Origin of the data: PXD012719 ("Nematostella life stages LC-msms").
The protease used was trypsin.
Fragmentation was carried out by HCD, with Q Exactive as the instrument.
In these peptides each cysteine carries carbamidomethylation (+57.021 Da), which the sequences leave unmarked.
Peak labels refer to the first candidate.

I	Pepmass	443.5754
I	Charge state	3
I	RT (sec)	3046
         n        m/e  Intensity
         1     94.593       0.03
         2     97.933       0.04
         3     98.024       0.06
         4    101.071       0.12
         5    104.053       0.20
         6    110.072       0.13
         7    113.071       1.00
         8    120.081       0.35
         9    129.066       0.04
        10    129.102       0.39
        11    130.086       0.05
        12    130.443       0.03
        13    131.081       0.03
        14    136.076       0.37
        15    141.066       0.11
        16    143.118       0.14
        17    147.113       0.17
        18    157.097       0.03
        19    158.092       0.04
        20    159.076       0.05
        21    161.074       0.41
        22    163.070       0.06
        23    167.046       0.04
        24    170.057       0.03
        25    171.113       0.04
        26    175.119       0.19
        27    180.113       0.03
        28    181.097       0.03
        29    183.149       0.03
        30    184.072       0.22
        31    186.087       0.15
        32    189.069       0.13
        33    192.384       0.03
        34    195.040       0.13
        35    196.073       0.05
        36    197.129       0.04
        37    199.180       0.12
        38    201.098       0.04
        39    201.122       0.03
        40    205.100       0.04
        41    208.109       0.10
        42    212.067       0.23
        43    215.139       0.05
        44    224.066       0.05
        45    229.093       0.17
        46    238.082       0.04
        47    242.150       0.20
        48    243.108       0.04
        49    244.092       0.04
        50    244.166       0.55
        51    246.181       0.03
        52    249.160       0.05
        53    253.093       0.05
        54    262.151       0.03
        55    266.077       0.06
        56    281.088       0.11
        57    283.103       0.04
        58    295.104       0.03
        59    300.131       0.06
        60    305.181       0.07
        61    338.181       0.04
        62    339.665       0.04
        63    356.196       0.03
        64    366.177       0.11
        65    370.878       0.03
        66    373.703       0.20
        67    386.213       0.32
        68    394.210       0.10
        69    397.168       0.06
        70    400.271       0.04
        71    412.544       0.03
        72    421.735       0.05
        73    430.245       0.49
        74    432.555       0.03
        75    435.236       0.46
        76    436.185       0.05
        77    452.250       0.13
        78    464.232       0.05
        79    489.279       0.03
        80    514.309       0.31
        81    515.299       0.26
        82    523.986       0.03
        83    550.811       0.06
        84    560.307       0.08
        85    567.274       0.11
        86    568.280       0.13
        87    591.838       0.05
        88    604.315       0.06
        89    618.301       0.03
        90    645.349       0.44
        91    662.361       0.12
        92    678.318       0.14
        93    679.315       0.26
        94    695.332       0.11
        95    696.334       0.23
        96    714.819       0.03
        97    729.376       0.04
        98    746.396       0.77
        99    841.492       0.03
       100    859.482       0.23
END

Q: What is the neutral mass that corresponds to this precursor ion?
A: 1327.704 Da; that is (m/z − 1.00728) times 3.

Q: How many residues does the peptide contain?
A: The peptide has 12 residues.

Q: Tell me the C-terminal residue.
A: Lysine (K)

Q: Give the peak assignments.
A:
147.113,y1+ +K
244.166,y2+ +P
400.271,y3+ +R
514.309,y4+ +N
645.349,y5+ +M
746.396,y6+ +T
373.703,y6++
859.482,y7+ +I
430.245,y7++
515.299,y9++ +GI
550.811,y10++ +A
229.093,b2+ +NN
300.131,b3+ +A
129.102,y1-H2O+
130.086,y1-NH3+
729.376,y6-NH3+
421.735,y7-NH3++
212.067,b2-NH3+
283.103,b3-NH3+
201.098,a2+
242.150,int. AGI
243.108,int. NAG
356.196,int. NAGI
104.053,M immonium

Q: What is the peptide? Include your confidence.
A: NNAGIITMNRPK - 99%

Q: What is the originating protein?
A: 3-hydroxyisobutyryl-CoA hydrolase, mitochondrial (NEMVEDRAFT_v1g158887, A7RHZ5), residues 44 to 55.

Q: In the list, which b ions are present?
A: b2 and b3.

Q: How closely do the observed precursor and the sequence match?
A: m/z (calc) = 443.5750; error = +1.0 ppm.